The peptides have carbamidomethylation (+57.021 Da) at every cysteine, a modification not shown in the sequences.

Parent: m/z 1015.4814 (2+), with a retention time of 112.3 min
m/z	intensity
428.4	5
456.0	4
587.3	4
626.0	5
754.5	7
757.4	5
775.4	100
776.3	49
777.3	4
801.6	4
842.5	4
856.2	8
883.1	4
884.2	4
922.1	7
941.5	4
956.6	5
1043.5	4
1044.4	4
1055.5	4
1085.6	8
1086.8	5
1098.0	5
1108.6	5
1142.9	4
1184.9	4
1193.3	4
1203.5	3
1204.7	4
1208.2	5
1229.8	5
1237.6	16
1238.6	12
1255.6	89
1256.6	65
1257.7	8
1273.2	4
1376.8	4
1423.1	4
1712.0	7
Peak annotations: -
Proposed peptide: not identified
Precursor neutral mass: 2028.948 Da

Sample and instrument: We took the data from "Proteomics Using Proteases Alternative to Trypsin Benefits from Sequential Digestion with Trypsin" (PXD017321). The sample derives from Schizosaccharomyces pombe OY26. The sample: strain: oy26; material: whole cell lysate; extract: in-gel digest with AspN. Proteins were digested with Asp-N. Tandem mass spectra were obtained on LTQ Orbitrap Elite by means of CID fragmentation. The fragment scans are low resolution (about ±0.5 m/z).